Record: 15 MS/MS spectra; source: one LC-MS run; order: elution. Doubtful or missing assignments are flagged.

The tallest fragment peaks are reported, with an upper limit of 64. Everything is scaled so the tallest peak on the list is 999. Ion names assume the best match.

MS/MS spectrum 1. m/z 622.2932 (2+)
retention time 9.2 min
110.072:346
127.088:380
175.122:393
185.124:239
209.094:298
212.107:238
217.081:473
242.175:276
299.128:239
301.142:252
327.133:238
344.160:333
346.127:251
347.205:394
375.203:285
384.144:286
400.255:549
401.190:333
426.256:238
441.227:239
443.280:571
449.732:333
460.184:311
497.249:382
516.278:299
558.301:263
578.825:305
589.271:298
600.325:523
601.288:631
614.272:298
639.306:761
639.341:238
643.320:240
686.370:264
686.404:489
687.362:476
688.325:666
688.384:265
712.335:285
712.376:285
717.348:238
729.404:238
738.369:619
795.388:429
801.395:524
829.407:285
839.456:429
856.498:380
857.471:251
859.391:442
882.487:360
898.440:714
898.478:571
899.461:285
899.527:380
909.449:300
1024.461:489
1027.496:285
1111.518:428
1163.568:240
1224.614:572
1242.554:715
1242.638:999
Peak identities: 688.33 is y6, 601.29 is y5, 898.48 is y8, 801.40 is y7, 217.08 is b2, 175.12 is y1, 449.73 is y8 2+, 375.20 is y3, 1027.50 is y9, 346.13 is b3, 441.23 is y8-NH3 2+
Candidate sequences:
#1 TDEPISPEEAR (almost certain)

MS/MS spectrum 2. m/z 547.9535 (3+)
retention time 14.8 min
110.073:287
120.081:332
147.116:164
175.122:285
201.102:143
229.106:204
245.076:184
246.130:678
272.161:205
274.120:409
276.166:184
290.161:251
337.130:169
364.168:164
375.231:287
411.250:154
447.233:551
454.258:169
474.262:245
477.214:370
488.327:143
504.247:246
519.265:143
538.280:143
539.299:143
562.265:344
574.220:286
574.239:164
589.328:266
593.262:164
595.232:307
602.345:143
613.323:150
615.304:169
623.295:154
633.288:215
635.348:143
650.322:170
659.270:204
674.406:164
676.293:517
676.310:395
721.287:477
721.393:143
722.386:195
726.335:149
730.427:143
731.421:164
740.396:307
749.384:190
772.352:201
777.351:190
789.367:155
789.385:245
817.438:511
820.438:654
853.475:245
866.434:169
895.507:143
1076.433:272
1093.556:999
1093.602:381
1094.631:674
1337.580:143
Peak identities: 447.23 is y5, 676.29 is y7, 562.27 is y6, 740.40 is b8, 175.12 is y1, 789.39 is y8, 853.48 is b9, 272.16 is b3, 659.27 is y7-NH3, 772.35 is y8-NH3, 722.39 is b8-H2O, 613.32 is y13-NH3 2+
Candidate sequences:
#1 ITGQSGPVILNDGTGGR (highly likely)

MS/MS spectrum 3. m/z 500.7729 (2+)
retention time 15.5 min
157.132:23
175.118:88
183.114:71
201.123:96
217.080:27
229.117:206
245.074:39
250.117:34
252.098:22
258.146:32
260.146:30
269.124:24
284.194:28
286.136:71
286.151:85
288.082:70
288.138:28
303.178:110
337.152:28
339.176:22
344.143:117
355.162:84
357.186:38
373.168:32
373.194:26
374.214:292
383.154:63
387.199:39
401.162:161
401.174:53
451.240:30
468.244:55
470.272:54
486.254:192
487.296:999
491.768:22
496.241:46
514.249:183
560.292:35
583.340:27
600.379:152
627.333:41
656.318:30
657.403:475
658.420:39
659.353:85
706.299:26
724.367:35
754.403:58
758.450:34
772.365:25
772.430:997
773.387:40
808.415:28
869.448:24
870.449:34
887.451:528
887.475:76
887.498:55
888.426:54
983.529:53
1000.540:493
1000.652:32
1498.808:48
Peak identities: 487.30 is y5, 772.43 is y8, 1000.54 is prec, 229.12 is b2, 486.25 is a5, 514.25 is b5, 401.16 is b4, 600.38 is y6, 201.12 is a2, 175.12 is y1, 286.14 is b3, 383.15 is b4-H2O, 754.40 is y8-H2O, 470.27 is y5-NH3, 496.24 is b5-H2O, 258.15 is a3, 373.17 is a4, 808.42 is b9-H2O, 284.19 is int IAV, 491.77 is prec-H2O 2+
Candidate sequences:
#1 EVGDIAVAAR (more likely than not)

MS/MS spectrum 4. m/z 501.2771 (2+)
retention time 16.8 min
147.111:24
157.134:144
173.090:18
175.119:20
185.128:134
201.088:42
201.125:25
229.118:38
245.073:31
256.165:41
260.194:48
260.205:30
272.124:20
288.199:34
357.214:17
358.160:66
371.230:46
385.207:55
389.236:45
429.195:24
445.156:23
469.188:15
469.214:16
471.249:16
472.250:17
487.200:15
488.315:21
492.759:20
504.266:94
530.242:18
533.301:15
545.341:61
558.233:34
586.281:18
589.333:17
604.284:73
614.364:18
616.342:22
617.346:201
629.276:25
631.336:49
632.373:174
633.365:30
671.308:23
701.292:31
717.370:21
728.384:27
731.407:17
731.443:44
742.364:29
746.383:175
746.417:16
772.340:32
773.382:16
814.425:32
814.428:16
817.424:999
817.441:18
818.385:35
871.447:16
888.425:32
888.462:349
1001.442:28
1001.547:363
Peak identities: 817.42 is y7, 1001.55 is prec, 888.46 is y8, 617.35 is y5, 746.38 is y6, 157.13 is a2, 185.13 is b2, 504.27 is y4, 358.16 is int EID, 385.21 is b4, 260.19 is y2, 371.23 is y3-H2O, 389.24 is y3, 201.09 is int AE, 256.17 is b3, 229.12 is int ID, 245.07 is int DE, 742.36 is b7, 728.38 is y6-H2O, 429.20 is int AEID, 147.11 is y1, 492.76 is prec-NH3 2+, 272.12 is int AAE, 173.09 is int AE-CO, 357.21 is a4, 871.45 is y8-NH3, 487.20 is int EIDE
Candidate sequences:
#1 LAAEIDELK (almost certain)

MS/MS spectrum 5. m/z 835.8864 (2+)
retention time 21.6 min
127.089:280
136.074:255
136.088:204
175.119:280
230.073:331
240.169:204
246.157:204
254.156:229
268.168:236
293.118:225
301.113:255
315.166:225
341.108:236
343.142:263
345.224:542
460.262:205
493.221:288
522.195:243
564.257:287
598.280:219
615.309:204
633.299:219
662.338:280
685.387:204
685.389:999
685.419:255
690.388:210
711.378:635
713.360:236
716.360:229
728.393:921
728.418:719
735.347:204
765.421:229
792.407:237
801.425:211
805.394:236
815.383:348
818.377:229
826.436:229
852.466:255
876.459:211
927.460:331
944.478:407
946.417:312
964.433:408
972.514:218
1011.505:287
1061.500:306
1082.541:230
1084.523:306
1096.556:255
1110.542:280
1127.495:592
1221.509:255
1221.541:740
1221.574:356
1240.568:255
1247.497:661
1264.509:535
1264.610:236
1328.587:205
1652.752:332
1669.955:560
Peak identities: 230.07 is b3, 175.12 is y1, 1110.54 is y10, 1240.57 is y11-NH3, 136.07 is immonium Y, 805.39 is y7, 1264.61 is y12-CH4SO, 876.46 is y8, 690.39 is y6
Candidate sequences:
#1 GGDIAM[Oxidation]AYADTTLAER (highly likely)

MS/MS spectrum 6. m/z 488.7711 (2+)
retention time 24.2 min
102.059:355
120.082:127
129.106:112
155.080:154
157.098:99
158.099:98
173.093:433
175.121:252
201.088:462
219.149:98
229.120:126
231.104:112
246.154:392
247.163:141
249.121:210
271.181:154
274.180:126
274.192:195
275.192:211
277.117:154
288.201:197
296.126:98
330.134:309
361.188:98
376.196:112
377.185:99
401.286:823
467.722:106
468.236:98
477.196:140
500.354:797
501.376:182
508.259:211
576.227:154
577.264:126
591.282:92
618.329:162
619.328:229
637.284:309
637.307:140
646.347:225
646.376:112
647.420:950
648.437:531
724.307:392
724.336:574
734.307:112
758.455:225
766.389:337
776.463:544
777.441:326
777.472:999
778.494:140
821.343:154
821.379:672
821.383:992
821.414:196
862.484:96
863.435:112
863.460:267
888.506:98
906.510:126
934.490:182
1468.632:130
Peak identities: 647.42 is y5, 401.29 is y3, 500.35 is y4, 776.46 is y6, 201.09 is b2, 173.09 is a2, 330.13 is b3, 175.12 is y1, 758.46 is y6-H2O, 288.20 is y2, 271.18 is y2-NH3, 477.20 is b4, 120.08 is immonium F
Candidate sequences:
#1 AEEFVILR (highly likely)

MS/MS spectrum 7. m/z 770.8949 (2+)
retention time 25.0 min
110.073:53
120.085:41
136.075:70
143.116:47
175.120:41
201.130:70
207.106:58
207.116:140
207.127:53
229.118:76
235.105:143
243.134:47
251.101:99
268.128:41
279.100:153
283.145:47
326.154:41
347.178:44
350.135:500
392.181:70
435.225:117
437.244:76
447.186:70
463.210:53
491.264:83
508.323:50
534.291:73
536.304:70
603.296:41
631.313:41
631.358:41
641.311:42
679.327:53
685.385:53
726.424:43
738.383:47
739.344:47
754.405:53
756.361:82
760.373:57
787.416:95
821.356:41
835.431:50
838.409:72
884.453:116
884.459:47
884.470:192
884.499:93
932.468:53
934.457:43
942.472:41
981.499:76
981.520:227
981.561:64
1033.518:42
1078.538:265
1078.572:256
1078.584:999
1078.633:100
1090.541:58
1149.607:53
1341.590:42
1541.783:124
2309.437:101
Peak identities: 1078.58 is y10, 350.14 is b3, 981.52 is y9, 884.47 is y8, 235.11 is b2, 207.12 is a2, 435.23 is a4, 787.42 is y7, 491.26 is y9 2+, 534.29 is int PPPLE, 136.08 is immonium Y, 392.18 is int YDI, 536.30 is int PPLEV, 463.21 is b4, 641.31 is int PLEVSD
Candidate sequences:
#1 AYDIPPPPLEVSDK (highly likely)

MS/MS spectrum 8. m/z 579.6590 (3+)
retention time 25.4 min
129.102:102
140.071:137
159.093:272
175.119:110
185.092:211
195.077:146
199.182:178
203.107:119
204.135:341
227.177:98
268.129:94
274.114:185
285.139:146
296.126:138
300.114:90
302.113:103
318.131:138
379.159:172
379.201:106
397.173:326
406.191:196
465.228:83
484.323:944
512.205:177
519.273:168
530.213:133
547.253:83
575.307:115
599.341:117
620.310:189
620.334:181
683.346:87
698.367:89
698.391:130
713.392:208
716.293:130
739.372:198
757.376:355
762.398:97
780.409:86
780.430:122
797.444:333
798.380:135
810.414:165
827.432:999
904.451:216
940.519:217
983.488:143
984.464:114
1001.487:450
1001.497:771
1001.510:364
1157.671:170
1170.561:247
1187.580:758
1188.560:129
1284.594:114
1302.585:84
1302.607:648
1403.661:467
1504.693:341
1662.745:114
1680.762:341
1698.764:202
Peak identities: 827.43 is y7, 484.32 is y4, 797.44 is b8, 940.52 is y8, 713.39 is y6, 199.18 is a2, 810.41 is y7-NH3, 698.39 is b7, 780.43 is b8-NH3, 599.34 is y5, 175.12 is y1, 227.18 is b2
Candidate sequences:
#1 LINSVGNVINNDPIVR (almost certain)

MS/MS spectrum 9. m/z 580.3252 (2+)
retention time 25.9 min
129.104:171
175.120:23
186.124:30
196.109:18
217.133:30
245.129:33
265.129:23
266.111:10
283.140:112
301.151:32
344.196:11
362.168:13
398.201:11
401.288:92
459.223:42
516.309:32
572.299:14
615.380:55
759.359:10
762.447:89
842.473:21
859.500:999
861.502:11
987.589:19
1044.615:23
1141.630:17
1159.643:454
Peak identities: 859.50 is y7, 1159.64 is prec, 283.14 is b3-H2O, 401.29 is y3, 762.45 is y6, 615.38 is y5, 459.22 is int PFVD, 245.13 is int PF, 516.31 is y4, 301.15 is b3, 217.13 is int PF-CO, 186.12 is int GK, 1044.62 is y9, 175.12 is y1, 842.47 is y7-NH3, 987.59 is y8, 362.17 is int FVD, 344.20 is int PFV, 398.20 is b4, 759.36 is b7
Candidate sequences:
#1 DGKPFVDILR (almost certain)

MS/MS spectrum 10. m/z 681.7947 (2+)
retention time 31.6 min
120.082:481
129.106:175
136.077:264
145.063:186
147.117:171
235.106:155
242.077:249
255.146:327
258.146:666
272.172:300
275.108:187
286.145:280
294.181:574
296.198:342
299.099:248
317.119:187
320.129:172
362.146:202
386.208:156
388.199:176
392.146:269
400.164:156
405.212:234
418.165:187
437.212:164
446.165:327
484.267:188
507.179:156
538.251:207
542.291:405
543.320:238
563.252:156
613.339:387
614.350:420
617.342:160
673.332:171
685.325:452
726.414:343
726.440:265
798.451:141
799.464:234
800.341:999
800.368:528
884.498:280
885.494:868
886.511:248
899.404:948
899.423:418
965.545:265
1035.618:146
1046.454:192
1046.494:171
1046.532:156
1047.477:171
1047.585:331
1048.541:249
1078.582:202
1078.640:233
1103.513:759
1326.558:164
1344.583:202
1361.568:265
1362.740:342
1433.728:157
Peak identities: 800.34 is y6, 1103.51 is y9, 294.18 is y2, 120.08 is immonium F, 685.33 is y5, 899.42 is y7, 446.17 is b5-H2O, 392.15 is int FDE, 242.08 is b3-H2O, 299.10 is b4-H2O, 405.21 is y3-H2O, 538.25 is y4, 145.06 is a2, 1046.49 is y8, 507.18 is int DFDE, 563.25 is b6
Candidate sequences:
#1 DGSGFVDFDEFK (almost certain)

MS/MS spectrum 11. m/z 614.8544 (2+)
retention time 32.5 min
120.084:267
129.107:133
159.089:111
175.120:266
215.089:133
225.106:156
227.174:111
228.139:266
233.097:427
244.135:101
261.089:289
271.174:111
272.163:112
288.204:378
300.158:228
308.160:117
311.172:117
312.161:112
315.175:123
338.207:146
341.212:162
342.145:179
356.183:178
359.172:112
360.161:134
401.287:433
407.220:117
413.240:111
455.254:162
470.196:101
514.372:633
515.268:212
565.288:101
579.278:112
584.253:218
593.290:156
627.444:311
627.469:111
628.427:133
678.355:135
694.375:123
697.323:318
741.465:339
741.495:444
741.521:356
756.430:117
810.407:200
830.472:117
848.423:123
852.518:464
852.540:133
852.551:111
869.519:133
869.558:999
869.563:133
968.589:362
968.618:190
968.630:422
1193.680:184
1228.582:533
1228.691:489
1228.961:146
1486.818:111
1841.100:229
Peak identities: 869.56 is y7, 514.37 is y4, 741.50 is y6, 401.29 is y3, 233.10 is a2, 968.63 is y8, 288.20 is y2, 697.32 is b6-H2O, 627.44 is y5, 261.09 is b2, 175.12 is y1, 584.25 is b5-H2O, 810.41 is b7-H2O, 342.15 is b3-H2O, 360.16 is b3, 852.54 is y7-NH3, 359.17 is int MVQ, 227.17 is int LL, 271.17 is y2-NH3
Candidate sequences:
#1 EMVQNLLILR (almost certain)

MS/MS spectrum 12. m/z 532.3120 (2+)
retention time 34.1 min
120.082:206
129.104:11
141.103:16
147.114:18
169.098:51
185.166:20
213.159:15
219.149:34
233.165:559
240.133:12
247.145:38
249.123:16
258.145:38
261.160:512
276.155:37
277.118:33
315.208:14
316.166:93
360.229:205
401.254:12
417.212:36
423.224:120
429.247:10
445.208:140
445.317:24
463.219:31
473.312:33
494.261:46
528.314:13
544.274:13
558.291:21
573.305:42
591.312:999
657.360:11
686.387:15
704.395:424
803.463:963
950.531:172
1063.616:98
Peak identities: 591.31 is y5, 803.46 is y7, 233.17 is a2, 261.16 is b2, 704.40 is y6, 120.08 is immonium F, 360.23 is b3, 950.53 is y8, 445.21 is int PAFE, 423.22 is y3, 1063.62 is prec, 316.17 is int PAF, 169.10 is int PA, 494.26 is y4, 573.31 is y5-H2O, 258.15 is y2-H2O, 247.15 is int FV, 276.16 is y2, 219.15 is int FV-CO, 277.12 is int FE, 473.31 is b4, 445.32 is a4, 185.17 is int VI-CO, 147.11 is y1, 249.12 is int FE-CO, 141.10 is int PA-CO, 686.39 is y6-H2O, 213.16 is int VI, 129.10 is y1-H2O, 429.25 is int IPAF
Candidate sequences:
#1 LFVIPAFEK (almost certain)

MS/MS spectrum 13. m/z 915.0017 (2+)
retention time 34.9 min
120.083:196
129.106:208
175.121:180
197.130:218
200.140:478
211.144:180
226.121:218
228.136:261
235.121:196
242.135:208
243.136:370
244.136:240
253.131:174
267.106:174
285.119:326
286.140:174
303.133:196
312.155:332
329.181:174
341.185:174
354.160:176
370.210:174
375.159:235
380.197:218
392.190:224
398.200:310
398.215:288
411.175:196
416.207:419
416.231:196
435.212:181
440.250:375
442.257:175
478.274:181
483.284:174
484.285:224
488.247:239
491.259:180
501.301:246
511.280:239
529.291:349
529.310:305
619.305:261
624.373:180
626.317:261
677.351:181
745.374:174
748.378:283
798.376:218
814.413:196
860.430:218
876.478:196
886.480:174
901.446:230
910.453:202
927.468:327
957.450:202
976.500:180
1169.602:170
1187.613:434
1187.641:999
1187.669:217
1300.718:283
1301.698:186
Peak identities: 1187.64 is y10, 416.21 is b5, 440.25 is int PVDK, 243.14 is y2-H2O, 529.29 is b6, 312.16 is int PVD, 398.20 is b5-H2O, 1300.72 is y11, 748.38 is y6, 501.30 is a6, 488.25 is int PYNI, 511.28 is b6-H2O, 876.48 is y7, 624.37 is b7-H2O, 329.18 is int SAGI, 341.19 is b4-H2O, 1169.60 is y10-H2O
Candidate sequences:
#1 ISSAGILPVDKPYNIEL (highly likely)

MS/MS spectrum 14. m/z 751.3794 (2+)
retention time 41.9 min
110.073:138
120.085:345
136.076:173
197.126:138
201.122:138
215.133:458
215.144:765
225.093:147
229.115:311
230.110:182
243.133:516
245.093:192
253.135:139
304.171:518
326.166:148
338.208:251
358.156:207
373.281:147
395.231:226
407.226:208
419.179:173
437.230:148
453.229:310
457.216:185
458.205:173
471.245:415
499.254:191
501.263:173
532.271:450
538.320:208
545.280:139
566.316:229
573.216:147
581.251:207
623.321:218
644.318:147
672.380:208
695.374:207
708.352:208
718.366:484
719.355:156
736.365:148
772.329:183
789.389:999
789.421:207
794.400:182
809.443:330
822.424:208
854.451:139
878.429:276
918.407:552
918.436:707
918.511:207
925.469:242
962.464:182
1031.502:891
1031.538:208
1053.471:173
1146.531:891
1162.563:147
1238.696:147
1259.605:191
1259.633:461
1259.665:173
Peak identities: 789.39 is y6, 1031.50 is y8, 1146.53 is y9, 918.44 is y7, 243.13 is b2, 718.37 is y5, 1259.63 is y10, 532.27 is y4, 471.25 is b4, 453.23 is b4-H2O, 338.21 is b3-H2O, 566.32 is b5-H2O, 695.37 is b6-H2O
Candidate sequences:
#1 EILDLEAWIDER (almost certain)

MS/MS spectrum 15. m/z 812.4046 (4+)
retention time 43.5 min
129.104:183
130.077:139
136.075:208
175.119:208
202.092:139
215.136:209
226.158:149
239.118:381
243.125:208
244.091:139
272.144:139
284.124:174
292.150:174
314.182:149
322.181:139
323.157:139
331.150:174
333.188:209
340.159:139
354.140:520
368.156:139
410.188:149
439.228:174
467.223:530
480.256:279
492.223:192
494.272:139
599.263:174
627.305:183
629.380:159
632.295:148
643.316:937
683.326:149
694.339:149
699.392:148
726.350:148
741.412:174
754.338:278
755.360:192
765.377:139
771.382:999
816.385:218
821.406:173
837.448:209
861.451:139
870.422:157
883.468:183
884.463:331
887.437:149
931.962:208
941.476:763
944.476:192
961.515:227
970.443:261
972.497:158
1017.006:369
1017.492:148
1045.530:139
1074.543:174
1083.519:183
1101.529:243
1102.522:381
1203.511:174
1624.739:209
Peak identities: 771.38 is y6, 643.32 is y5, 941.48 is y8, 467.22 is b4, 354.14 is b3, 239.12 is b2, 1017.01 is b19 2+, 884.46 is y7, 480.26 is y4, 754.34 is y6-NH3, 1101.53 is y9, 333.19 is y3, 136.08 is immonium Y, 175.12 is y1, 931.96 is b17 2+, 1083.52 is y9-H2O, 627.31 is y11-H2O 2+, 439.23 is a4, 887.44 is b16-H2O 2+
Candidate sequences:
#1 THDLPATTYMAPHIELALGLC[Carbamidomethyl]GIQYFTGR (highly likely)

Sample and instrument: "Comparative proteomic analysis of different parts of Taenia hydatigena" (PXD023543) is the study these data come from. The sample was prepared from Taenia hydatigena. The study compares the proteomes of two parts of the larval cyst (Cysticercus tenuicollis) of the canine tapeworm Taenia hydatigena: the scolex (CS) and the cyst without the scolex (CWS). The cysts were collected from the mesentery of slaughtered sheep and profiled by label-free LC-MS/MS, with selected proteins validated by Western blotting. Cyst parts ground in liquid nitrogen with protease inhibitors, centrifuged, filtered; SDS-PAGE, gel bands in-gel digested; nanoLC-MS/MS on LTQ Orbitrap Velos, DDA top 8, HCD; Mascot search against Taenia solium database, iBAQ label-free quantification. Cleaved with trypsin.